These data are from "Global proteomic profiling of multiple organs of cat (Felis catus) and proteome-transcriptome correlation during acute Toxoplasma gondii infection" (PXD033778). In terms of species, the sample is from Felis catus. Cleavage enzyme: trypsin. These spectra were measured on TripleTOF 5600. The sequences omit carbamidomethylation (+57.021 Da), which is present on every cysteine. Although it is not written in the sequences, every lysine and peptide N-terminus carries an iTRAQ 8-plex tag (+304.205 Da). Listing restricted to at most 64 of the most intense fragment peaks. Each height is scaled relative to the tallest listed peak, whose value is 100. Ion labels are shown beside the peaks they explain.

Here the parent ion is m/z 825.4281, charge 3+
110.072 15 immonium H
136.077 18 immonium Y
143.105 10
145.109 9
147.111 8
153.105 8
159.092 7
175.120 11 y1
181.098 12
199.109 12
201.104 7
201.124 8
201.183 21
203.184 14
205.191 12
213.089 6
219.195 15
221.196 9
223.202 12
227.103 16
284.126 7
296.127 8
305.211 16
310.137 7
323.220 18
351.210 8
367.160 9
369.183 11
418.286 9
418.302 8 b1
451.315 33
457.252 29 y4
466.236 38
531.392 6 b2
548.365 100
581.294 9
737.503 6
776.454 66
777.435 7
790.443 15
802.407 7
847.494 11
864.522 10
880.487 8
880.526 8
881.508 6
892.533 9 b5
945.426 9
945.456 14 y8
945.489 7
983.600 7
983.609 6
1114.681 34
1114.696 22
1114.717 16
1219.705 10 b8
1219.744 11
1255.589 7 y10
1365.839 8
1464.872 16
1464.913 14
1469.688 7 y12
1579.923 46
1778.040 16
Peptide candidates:
#1 ILHSHLVDYFPEFDGPQR - high, 90%
Elemental formula: C108[13C]7H168N29[15N]O31 | Calculated mass: 2473.2697 Da | Error: -2.9 ppm | Explained intensity: 14% | Backbone bonds with an ion: 8 of 17 | Source protein: Guanine nucleotide-binding protein subunit alpha (GNA11, A0ABI8ARB3) | Residues: 310-327 | Observed mass: 2473.262 Da | Residues whose order the peaks leave open: H3-H5, V7-D8, Y9-F10, P11-D14, G15-Q17